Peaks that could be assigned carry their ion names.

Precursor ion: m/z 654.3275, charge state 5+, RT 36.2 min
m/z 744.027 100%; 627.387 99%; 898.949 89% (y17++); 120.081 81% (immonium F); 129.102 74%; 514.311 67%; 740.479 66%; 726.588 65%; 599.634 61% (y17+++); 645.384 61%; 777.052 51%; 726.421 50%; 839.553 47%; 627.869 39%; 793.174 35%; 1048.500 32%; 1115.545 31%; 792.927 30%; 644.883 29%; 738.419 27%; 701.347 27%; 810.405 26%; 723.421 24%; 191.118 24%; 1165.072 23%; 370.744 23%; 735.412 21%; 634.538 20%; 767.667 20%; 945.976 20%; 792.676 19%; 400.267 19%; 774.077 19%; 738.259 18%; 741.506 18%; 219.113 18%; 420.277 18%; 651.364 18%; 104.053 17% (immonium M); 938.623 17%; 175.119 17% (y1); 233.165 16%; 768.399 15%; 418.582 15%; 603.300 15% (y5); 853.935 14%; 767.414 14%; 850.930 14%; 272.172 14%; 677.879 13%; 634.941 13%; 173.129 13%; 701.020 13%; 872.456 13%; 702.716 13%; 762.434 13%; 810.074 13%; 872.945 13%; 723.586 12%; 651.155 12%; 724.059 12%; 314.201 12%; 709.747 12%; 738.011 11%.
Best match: VKPGAIAIAEDMSGMPGLCRPVDEGGIGFSHR (confidence 60%) / anything else (confidence 40%)

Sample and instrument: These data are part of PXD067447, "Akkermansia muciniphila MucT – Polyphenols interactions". Sample from Akkermansia muciniphila ATCC BAA-835. Recorded for this sample: strain: MucT (ATCC BAA-835); material: cells; medium: basal medium; treatment: vehicle control; time: 21 h. Proteins were digested with trypsin. Measured on Orbitrap Exploris 480 (HCD).